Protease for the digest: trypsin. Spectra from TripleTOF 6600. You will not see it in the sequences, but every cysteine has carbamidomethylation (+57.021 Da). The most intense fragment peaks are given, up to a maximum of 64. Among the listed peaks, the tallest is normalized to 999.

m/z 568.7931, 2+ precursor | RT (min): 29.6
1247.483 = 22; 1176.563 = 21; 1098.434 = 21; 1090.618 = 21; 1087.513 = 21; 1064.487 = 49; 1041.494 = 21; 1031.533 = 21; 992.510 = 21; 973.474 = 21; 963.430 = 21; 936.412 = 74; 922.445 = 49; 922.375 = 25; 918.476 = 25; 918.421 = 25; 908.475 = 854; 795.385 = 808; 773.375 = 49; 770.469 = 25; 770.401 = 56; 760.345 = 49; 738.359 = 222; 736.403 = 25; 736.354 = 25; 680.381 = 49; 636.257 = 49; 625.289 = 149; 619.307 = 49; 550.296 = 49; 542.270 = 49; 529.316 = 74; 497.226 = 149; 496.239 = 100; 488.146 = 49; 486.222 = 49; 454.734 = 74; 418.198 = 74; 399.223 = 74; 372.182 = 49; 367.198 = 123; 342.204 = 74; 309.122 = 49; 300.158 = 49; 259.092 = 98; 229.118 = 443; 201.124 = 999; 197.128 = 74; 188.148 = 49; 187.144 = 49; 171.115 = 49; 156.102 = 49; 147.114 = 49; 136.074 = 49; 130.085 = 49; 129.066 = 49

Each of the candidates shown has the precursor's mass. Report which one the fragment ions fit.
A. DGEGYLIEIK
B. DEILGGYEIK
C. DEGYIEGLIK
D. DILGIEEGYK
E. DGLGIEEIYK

It is D, DILGIEEGYK.

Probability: 0.99
Assignments:
- a2+, 201.124
- y8+, 908.475
- y7+, 795.385
- b2+, 229.118
- y6+, 738.359
- y5+, 625.289
- y3+, 367.198
- y4+, 496.239
- int EE, 259.092
- b3+, 342.204
- b4+, 399.223
- y8++, 454.734
- b7+, 770.401
- y1-NH3+, 130.085
- imm. Y, 136.074
- y1+, 147.114
- int LG, 171.115